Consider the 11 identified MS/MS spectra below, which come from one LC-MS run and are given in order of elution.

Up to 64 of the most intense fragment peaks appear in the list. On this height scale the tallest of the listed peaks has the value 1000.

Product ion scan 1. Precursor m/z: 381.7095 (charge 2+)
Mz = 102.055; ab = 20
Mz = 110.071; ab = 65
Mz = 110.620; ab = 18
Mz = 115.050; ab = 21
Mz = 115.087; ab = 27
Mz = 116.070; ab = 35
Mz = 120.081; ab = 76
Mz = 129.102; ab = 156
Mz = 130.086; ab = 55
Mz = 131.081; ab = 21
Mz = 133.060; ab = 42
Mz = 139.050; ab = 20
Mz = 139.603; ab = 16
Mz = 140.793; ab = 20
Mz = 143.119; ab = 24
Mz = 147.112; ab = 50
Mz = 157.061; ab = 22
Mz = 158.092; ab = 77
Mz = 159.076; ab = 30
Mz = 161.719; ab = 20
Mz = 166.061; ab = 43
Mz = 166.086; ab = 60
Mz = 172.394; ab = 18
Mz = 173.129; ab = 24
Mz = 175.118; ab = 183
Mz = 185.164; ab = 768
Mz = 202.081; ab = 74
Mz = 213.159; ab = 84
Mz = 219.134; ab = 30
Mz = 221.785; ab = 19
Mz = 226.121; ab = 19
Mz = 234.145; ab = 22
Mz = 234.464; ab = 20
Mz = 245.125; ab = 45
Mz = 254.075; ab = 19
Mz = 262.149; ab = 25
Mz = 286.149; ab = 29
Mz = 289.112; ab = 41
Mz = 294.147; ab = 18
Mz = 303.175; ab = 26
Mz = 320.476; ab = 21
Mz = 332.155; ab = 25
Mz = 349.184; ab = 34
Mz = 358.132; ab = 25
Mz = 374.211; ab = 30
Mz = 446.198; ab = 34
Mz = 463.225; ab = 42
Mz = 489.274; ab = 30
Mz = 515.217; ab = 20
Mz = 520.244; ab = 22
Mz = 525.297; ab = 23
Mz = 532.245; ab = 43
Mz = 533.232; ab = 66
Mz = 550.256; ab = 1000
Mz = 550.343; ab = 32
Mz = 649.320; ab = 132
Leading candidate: LVSNSSR (confidence 0.99)
Assignments:
mz,ion
175.12,y1
262.15,y2
349.18,y3
463.23,y4
550.26,y5
649.32,y6
213.16,b2
158.09,y1-17
245.13,y2-17
332.16,y3-17
446.20,y4-17
532.25,y5-18
533.23,y5-17
185.16,a2
202.08,internal SN
289.11,internal SNS

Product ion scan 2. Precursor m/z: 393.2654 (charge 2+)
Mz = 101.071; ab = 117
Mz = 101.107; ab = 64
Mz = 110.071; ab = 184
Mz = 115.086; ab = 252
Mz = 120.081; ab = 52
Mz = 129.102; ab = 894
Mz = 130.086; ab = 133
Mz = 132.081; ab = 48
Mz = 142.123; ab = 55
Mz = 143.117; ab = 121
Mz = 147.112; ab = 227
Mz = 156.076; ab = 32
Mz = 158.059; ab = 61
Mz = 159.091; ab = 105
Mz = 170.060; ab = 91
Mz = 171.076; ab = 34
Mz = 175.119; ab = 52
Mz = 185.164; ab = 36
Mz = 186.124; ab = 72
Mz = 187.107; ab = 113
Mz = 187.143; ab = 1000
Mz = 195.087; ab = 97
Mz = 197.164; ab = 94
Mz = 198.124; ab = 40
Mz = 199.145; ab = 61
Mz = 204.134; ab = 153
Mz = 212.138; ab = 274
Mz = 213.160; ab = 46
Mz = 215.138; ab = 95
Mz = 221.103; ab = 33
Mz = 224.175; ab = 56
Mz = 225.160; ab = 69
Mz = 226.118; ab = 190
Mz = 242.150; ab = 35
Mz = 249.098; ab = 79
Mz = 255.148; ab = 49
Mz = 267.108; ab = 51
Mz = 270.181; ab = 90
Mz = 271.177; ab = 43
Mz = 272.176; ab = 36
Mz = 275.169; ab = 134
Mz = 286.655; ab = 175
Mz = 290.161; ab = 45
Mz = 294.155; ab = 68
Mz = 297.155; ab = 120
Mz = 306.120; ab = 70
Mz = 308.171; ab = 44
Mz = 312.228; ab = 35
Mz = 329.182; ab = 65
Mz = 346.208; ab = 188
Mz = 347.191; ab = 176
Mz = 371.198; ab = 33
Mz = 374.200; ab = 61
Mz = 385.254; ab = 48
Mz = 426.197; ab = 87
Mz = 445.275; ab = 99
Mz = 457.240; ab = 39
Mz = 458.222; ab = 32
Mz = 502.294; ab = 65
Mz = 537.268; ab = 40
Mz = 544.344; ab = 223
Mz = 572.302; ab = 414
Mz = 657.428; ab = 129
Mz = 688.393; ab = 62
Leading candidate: KLVVAAGK (confidence 0.99)
Assignments:
mz,ion
147.11,y1
204.13,y2
275.17,y3
346.21,y4
445.28,y5
544.34,y6
657.43,y7
129.10,y1-18
130.09,y1-17
186.12,y2-18
187.11,y2-17
329.18,y4-17
224.18,b2-18
225.16,b2-17
101.11,a1
242.15,internal VAA
270.18,internal VVA
312.23,internal LVV

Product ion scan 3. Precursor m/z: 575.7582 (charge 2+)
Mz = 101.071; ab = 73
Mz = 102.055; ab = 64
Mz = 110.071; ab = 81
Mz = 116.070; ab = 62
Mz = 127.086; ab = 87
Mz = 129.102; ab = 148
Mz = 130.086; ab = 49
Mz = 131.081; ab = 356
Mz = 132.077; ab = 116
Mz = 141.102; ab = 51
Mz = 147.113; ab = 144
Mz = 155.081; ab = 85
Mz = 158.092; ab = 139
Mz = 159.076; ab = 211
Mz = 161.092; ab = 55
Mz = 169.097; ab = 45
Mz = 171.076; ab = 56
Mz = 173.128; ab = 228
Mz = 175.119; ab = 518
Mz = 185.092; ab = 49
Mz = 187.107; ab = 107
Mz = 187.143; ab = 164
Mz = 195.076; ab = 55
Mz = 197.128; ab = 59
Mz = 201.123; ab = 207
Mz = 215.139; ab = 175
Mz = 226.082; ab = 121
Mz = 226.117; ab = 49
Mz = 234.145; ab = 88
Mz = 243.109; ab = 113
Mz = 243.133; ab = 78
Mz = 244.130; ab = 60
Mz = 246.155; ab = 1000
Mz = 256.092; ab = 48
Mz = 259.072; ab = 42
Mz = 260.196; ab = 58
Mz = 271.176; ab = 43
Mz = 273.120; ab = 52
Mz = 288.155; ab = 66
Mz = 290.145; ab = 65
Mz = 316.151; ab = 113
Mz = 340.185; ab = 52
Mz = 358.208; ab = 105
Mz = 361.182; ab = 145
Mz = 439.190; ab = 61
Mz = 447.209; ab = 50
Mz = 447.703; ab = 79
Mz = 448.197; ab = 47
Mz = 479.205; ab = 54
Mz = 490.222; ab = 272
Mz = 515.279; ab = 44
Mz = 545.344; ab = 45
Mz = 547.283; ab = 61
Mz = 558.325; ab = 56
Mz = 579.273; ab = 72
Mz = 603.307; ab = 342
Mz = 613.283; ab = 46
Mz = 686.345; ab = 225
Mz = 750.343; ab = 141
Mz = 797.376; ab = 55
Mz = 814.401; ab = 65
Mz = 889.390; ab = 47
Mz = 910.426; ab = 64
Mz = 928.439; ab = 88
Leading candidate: SANQM[+15.9949]IEDAR (confidence 0.99)
Assignments:
mz,ion
175.12,y1
246.16,y2
361.18,y3
490.22,y4
603.31,y5
750.34,y6
159.08,b2
273.12,b3
158.09,y1-17
686.35,y6-64
814.40,y7-64
928.44,y8-64
256.09,b3-17
131.08,a2
215.14,internal IE-28
243.11,internal NQ
243.13,internal IE
101.07,imm(Q)
102.06,imm(E)

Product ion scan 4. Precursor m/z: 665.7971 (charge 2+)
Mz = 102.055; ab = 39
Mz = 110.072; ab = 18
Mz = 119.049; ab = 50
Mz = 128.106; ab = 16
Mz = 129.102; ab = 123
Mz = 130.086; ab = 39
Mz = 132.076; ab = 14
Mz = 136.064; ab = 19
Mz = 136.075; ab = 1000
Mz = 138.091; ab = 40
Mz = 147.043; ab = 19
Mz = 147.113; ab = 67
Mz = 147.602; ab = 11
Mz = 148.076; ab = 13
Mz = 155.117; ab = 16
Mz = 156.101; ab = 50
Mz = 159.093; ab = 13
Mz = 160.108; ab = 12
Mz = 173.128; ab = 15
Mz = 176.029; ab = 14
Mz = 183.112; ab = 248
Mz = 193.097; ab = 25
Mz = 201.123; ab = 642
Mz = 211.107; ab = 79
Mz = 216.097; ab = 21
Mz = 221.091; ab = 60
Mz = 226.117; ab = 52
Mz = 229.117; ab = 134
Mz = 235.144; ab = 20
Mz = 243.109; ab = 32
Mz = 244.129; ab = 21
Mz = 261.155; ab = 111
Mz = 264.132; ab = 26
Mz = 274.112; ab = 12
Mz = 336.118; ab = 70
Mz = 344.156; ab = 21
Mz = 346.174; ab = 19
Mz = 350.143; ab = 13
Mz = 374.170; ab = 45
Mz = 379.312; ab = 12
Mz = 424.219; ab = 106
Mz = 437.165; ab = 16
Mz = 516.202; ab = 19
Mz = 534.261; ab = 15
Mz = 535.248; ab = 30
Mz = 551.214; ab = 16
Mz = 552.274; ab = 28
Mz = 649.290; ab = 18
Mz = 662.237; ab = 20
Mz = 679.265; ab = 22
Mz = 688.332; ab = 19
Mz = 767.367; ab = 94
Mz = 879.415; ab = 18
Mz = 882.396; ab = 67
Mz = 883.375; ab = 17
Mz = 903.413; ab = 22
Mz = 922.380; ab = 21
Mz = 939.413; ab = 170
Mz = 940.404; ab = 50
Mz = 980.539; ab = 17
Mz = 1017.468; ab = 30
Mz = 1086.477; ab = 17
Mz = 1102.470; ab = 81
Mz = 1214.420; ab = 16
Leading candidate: EVYGDTNQYNK (confidence 0.99)
Assignments:
mz,ion
147.11,y1
261.16,y2
424.22,y3
552.27,y4
767.37,y6
882.40,y7
939.41,y8
1102.47,y9
229.12,b2
129.10,y1-18
130.09,y1-17
244.13,y2-17
534.26,y4-18
535.25,y4-17
649.29,y5-17
922.38,y8-17
211.11,b2-18
374.17,b3-18
102.06,a1
201.12,a2
193.10,internal YG-28
216.10,internal TN
221.09,internal YG
243.11,internal NQ
336.12,internal YGD
344.16,internal TNQ
437.17,internal YGDT
136.08,imm(Y)

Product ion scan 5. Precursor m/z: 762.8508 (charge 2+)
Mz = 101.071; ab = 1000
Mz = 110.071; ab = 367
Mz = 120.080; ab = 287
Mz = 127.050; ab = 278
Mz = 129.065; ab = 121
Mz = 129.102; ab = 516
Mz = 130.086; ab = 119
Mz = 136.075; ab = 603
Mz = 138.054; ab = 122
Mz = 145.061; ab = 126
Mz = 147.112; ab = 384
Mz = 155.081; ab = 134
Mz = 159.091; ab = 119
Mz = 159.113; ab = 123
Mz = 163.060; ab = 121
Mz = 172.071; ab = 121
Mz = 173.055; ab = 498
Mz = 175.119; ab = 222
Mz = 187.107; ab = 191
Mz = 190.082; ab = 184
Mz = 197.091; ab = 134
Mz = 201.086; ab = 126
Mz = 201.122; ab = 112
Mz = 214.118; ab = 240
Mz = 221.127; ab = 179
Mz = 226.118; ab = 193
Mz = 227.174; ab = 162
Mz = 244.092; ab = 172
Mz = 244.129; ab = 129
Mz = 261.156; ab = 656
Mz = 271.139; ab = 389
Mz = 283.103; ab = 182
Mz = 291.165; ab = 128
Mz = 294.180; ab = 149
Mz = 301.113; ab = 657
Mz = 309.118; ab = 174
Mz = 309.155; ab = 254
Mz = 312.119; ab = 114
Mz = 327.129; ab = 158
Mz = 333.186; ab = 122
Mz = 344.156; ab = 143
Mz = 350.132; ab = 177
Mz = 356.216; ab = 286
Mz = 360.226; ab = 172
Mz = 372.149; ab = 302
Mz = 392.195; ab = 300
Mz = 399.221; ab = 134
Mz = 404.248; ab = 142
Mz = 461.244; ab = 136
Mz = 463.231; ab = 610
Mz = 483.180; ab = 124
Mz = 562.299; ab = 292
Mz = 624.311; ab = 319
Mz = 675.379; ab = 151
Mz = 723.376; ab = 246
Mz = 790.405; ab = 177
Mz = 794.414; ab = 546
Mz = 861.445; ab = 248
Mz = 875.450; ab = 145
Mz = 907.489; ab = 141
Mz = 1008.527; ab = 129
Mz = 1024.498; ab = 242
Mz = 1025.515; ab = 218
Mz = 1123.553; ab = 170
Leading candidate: GDQAEYADIVAMNK (confidence 0.99)
Assignments:
mz,ion
147.11,y1
261.16,y2
392.20,y3
463.23,y4
562.30,y5
675.38,y6
790.41,y7
861.45,y8
1024.50,y9
173.06,b2
301.11,b3
372.15,b4
129.10,y1-18
130.09,y1-17
244.13,y2-17
283.10,b3-18
483.18,b5-18
145.06,a2
344.16,a4
350.13,internal YAD
399.22,internal ADIV
101.07,imm(Q)
136.08,imm(Y)

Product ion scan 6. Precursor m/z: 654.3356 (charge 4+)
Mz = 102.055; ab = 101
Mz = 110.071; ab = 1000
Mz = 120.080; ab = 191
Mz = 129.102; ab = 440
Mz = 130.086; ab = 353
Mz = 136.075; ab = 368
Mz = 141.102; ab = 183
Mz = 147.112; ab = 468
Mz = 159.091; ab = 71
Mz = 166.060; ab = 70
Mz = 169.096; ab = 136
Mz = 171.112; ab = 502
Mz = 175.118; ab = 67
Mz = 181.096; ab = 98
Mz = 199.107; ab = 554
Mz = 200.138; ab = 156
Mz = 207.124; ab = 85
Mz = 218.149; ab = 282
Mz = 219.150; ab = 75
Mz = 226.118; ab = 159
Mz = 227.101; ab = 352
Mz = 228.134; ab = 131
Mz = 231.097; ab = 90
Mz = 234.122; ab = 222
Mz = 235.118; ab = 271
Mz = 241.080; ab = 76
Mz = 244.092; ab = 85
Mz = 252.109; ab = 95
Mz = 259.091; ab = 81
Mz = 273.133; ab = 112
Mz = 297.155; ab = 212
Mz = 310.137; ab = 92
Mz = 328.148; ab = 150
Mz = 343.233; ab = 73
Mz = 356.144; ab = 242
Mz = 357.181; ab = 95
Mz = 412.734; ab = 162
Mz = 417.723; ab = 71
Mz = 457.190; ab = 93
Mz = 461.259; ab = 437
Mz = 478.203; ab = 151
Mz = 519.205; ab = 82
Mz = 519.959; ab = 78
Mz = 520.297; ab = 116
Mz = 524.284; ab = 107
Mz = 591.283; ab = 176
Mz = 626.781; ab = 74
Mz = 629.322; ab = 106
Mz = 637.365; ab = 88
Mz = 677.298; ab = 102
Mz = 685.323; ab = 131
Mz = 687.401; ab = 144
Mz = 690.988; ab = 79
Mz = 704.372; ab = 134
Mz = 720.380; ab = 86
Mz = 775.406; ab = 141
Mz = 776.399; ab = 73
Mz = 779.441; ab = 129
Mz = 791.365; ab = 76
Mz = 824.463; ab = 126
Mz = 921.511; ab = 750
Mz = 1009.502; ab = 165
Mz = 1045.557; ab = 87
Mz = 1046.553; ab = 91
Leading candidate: TPEEYSVNHPAGAINIPHNELLAK (confidence 0.90)
Assignments:
mz,ion
147.11,y1
218.15,y2
687.40,y6
824.46,y7
412.73,y7(2+)
921.51,y8
461.26,y8(2+)
779.44,y15(2+)
519.96,y15(3+)
199.11,b2
328.15,b3
457.19,b4
677.30,b13(2+)
129.10,y1-18
130.09,y1-17
200.14,y2-18
181.10,b2-18
310.14,b3-18
171.11,a2
141.10,internal PA-28
169.10,internal PA
207.12,internal HP-28
226.12,internal PAG
227.10,internal PE
228.13,internal IN
231.10,internal EE-28
235.12,internal HP
241.08,internal EE-18
244.09,internal NE
252.11,internal NH
259.09,internal EE
297.16,internal PAGA
356.14,internal PEE
478.20,internal PHNE
519.21,internal PEEY
524.28,internal PAGAIN
591.28,internal PHNEL
704.37,internal PHNELL
102.06,imm(E)
110.07,imm(H)
136.08,imm(Y)
520.30,y15(3+) isotope

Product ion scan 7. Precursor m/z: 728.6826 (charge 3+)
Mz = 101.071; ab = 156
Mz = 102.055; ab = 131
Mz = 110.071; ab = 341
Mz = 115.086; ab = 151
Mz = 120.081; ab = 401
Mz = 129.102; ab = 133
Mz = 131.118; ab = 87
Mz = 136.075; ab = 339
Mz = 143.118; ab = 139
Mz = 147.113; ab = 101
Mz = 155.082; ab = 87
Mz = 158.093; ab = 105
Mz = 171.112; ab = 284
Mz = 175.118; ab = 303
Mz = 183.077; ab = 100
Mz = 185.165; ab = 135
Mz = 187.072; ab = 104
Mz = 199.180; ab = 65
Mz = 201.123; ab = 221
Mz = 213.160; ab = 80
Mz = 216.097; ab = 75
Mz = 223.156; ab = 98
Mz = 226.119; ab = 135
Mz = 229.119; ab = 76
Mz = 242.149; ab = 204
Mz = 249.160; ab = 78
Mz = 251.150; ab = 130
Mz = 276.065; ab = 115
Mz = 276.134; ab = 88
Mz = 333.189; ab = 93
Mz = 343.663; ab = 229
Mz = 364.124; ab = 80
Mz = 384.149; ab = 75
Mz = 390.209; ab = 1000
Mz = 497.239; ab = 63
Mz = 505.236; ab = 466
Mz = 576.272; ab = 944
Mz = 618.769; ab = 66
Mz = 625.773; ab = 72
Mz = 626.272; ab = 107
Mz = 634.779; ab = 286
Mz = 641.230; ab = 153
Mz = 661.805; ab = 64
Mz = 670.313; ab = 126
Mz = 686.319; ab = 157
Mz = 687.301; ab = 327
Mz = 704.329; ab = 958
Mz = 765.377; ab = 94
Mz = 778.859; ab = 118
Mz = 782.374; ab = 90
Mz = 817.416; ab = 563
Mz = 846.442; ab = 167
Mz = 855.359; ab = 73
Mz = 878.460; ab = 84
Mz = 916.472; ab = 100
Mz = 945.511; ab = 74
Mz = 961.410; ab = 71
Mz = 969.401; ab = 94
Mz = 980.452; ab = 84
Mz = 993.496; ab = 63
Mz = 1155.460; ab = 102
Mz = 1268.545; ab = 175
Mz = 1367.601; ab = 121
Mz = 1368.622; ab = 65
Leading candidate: LGENTIHIDC[+57.0215]DVLQADGGTR (confidence 0.99)
Assignments:
mz,ion
175.12,y1
333.19,y3
390.21,y4
505.24,y5
576.27,y6
704.33,y7
817.42,y8
916.47,y9
778.86,y14(2+)
171.11,b2
765.38,b7
878.46,b8
993.50,b9
1268.55,b11
634.78,b11(2+)
1367.60,b12
158.09,y1-17
686.32,y7-18
687.30,y7-17
343.66,y7-18(2+)
497.24,b5-18
625.77,b11-18(2+)
626.27,b11-17(2+)
143.12,a2
185.17,internal VL-28
187.07,internal GE
201.12,internal ID-28
213.16,internal VL
216.10,internal NT
223.16,internal IH-28
229.12,internal ID
242.15,internal LQ
251.15,internal IH
276.07,internal DC[+57.0215]
101.07,imm(Q)
102.06,imm(E)
110.07,imm(H)

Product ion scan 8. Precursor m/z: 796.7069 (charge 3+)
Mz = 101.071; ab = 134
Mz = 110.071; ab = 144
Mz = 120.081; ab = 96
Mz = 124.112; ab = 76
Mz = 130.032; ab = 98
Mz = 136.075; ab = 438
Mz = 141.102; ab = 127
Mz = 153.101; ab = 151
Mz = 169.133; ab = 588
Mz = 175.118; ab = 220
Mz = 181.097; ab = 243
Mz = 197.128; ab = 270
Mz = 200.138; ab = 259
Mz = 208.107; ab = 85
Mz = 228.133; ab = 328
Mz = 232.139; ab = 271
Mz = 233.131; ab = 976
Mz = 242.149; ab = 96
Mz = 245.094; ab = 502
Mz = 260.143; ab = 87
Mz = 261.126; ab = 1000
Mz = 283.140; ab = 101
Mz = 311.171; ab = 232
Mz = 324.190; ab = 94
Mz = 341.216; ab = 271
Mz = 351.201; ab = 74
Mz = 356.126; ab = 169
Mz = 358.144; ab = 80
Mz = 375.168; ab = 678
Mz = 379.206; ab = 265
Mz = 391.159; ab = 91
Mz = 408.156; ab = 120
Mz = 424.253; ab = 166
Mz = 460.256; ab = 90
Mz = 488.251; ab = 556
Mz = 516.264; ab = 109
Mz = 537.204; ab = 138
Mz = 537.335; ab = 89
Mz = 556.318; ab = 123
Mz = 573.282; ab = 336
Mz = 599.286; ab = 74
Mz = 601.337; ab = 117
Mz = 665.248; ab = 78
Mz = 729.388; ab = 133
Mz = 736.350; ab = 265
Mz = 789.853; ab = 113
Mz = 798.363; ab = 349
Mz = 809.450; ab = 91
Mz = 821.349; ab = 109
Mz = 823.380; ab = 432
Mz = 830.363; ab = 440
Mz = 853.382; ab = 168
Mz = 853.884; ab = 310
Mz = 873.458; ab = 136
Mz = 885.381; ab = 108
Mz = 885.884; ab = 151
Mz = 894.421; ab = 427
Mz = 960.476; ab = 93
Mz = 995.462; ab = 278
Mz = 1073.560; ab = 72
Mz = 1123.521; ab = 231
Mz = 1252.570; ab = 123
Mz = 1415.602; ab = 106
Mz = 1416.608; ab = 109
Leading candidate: M[+15.9949]LNLLQPM[+15.9949]YEQTASYGHFGR (confidence 0.99)
Assignments:
mz,ion
175.12,y1
232.14,y2
379.21,y3
516.26,y4
573.28,y5
736.35,y6
823.38,y7
894.42,y8
995.46,y9
1123.52,y10
1252.57,y11
830.36,y14(2+)
261.13,b2
375.17,b3
488.25,b4
601.34,b5
729.39,b6
798.36,y14-64(2+)
821.35,y14-18(2+)
885.38,y15-18(2+)
885.88,y15-17(2+)
197.13,b2-64
311.17,b3-64
358.14,b3-17
424.25,b4-64
537.34,b5-64
233.13,a2
460.26,a4
200.14,internal LN-28
228.13,internal LN
242.15,internal LQ
245.09,internal PM[+15.9949]
341.22,internal LNL
408.16,internal PM[+15.9949]Y
101.07,imm(Q)
110.07,imm(H)
120.08,imm(F)
136.08,imm(Y)

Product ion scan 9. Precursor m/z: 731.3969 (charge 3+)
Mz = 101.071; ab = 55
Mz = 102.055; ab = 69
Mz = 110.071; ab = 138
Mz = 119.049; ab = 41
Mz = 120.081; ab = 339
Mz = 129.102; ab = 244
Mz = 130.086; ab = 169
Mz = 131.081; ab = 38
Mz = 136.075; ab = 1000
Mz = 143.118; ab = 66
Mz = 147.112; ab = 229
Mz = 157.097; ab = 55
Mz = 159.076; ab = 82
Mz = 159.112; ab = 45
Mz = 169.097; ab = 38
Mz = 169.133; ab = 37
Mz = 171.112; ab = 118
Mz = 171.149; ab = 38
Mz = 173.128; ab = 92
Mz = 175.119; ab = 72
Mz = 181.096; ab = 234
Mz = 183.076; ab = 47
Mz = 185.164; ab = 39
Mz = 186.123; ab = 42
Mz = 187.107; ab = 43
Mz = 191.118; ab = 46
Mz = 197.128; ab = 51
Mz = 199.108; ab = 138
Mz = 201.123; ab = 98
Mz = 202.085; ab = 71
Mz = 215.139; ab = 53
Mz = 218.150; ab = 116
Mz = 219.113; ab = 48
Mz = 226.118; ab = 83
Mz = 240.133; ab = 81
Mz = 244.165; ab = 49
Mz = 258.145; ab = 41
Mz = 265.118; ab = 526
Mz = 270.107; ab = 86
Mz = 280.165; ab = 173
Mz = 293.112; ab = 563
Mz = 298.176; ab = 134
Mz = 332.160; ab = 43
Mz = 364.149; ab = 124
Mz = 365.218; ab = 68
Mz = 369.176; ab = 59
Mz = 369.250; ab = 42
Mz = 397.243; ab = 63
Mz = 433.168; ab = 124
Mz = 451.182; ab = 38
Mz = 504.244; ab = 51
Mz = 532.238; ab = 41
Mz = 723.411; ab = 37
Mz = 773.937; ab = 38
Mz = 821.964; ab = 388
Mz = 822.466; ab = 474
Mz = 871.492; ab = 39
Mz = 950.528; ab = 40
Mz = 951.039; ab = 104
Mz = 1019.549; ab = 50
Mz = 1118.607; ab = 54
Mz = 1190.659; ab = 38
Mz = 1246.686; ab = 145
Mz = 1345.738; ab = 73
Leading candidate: YEASVPTVVGAVSRPQSVFAK (confidence 0.99)
Assignments:
mz,ion
147.11,y1
218.15,y2
365.22,y3
1019.55,y9
1246.69,y12
1345.74,y13
821.96,y16(2+)
871.49,y17(2+)
950.53,y19(2+)
293.11,b2
364.15,b3
451.18,b4
129.10,y1-18
130.09,y1-17
201.12,y2-17
433.17,b4-18
532.24,b5-18
265.12,a2
131.08,internal AS-28
143.12,internal AV-28
157.10,internal VG
159.08,internal AS
159.11,internal SV-28
169.10,internal SV-18
169.13,internal VP-28
171.11,internal AV
181.10,internal PT-18
187.11,internal SV
191.12,internal FA-28
197.13,internal VP
199.11,internal PT
219.11,internal FA
226.12,internal PQ
240.13,internal ASV-18
258.15,internal ASV
280.17,internal VPT-18
298.18,internal VPT
397.24,internal VPTV
101.07,imm(Q)
102.06,imm(E)
120.08,imm(F)
136.08,imm(Y)
822.47,y16(2+) isotope

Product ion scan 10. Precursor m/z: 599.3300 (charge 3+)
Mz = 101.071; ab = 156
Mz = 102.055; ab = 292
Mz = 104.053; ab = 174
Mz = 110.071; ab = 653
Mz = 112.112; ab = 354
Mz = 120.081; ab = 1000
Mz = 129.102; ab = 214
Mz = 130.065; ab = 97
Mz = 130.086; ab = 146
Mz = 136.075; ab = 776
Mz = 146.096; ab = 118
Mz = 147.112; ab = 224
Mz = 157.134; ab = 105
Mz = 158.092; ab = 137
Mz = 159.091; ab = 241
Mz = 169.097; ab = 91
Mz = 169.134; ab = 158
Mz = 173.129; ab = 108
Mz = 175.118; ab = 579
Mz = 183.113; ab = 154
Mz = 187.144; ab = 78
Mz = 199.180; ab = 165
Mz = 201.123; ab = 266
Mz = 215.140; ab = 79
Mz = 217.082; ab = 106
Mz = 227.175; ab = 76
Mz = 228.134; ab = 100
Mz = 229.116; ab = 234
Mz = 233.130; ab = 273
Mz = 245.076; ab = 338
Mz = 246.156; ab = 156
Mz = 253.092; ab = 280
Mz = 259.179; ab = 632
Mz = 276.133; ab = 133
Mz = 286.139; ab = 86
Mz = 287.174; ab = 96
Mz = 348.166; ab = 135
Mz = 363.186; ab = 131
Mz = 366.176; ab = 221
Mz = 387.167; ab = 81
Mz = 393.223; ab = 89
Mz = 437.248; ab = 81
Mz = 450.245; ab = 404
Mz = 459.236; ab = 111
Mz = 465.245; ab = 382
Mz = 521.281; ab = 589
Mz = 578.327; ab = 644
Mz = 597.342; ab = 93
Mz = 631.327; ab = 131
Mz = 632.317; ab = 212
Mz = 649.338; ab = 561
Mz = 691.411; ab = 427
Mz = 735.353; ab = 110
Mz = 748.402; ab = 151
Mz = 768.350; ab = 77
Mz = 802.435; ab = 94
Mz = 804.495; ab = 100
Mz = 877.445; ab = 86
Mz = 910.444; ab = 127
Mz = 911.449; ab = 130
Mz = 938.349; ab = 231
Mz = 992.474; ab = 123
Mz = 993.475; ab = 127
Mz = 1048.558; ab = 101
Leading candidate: HDIVLILDEVQAGFAR (confidence 0.99)
Assignments:
mz,ion
175.12,y1
246.16,y2
393.22,y3
450.25,y4
521.28,y5
649.34,y6
748.40,y7
877.45,y8
992.47,y9
253.09,b2
366.18,b3
465.25,b4
578.33,b5
691.41,b6
804.50,b7
1048.56,b9
158.09,y1-17
632.32,y6-17
348.17,b3-18
437.25,a4
199.18,internal LI-28
201.12,internal DI-28
217.08,internal DE-28
227.18,internal LI
228.13,internal VQ
229.12,internal DI
245.08,internal DE
276.13,internal AGF
101.07,imm(Q)
102.06,imm(E)
110.07,imm(H)
120.08,imm(F)
993.48,y9 isotope

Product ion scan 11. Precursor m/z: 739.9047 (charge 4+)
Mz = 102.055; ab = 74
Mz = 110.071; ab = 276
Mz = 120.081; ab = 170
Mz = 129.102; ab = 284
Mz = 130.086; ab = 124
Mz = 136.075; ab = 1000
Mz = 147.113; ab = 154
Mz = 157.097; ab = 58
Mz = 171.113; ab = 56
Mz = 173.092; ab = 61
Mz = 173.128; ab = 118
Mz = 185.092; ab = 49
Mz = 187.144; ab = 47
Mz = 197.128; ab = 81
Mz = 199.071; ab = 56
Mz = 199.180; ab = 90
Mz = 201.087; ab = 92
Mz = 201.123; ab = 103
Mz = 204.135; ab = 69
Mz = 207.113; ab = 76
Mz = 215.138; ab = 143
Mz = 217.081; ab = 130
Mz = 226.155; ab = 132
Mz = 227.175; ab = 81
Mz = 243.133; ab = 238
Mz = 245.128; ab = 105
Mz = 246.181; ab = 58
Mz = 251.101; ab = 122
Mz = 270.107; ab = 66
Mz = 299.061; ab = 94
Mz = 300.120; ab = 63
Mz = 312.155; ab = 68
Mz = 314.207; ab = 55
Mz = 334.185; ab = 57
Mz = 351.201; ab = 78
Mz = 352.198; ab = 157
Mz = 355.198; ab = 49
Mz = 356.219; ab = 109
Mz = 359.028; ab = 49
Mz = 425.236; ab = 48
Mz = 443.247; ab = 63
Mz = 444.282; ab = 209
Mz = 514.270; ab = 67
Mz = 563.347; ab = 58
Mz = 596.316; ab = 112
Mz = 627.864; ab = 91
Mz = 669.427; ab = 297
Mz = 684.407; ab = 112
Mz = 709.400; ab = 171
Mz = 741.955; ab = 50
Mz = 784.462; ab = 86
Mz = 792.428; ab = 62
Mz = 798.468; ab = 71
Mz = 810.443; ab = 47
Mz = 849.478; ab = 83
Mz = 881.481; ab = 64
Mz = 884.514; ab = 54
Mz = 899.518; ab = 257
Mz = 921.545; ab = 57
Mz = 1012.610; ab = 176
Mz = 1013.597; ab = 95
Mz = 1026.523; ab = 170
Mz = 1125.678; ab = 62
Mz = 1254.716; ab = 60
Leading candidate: LTHPFITTDYAESLLELITEPKPTVK (confidence 0.99)
Assignments:
mz,ion
147.11,y1
246.18,y2
444.28,y4
669.43,y6
798.47,y7
899.52,y8
1012.61,y9
1125.68,y10
563.35,y10(2+)
1254.72,y11
627.86,y11(2+)
684.41,y12(2+)
784.46,y14(2+)
884.51,y16(2+)
215.14,b2
352.20,b3
596.32,b5
709.40,b6
355.20,b6(2+)
810.44,b7
1026.52,b9
129.10,y1-18
130.09,y1-17
197.13,b2-18
334.19,b3-18
792.43,b7-18
187.14,a2
173.09,internal AE-28
173.13,internal SL-28
199.07,internal TD-18
199.18,internal LL-28
201.09,internal AE
201.12,internal SL
217.08,internal TD
226.16,internal PK
227.18,internal LL
243.13,internal LE
245.13,internal PF
314.21,internal SLL
356.22,internal LLE
443.25,internal ESLL
102.06,imm(E)
110.07,imm(H)
120.08,imm(F)
136.08,imm(Y)

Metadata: The digest was prepared with trypsin. Spectra from Q Exactive, fragmentation method HCD.